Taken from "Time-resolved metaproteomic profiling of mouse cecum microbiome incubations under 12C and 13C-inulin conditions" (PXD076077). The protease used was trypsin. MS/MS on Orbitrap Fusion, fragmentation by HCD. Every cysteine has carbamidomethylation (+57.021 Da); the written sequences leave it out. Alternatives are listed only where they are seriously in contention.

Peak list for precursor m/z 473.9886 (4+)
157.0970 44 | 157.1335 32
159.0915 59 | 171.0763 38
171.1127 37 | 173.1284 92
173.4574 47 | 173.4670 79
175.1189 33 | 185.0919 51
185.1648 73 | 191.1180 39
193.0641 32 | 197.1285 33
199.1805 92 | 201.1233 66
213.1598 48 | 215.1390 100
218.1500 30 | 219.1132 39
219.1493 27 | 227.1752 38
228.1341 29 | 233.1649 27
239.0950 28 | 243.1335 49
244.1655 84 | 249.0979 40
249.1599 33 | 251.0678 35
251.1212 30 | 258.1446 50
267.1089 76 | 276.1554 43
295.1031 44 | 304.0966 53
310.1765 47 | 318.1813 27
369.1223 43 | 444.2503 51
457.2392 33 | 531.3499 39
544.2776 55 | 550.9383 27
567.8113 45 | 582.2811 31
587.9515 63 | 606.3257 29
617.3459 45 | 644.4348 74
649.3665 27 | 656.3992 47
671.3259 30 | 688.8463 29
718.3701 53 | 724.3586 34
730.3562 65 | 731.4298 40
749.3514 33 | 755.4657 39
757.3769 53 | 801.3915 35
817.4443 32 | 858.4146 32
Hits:
  IEHHAILHTCEYLEK (0.65)
  AGVLESYKDAQWAYYK as its M+1 isotope (0.15)
Different peptides fit this precursor.
Assigned peaks for the leading candidate:
mz,ion
276.1554,y2
688.8463,y11++
757.3769,y12++
550.9383,y13+++
243.1335,b2
671.3259,b11++
258.1446,y2-H2O
215.1390,a2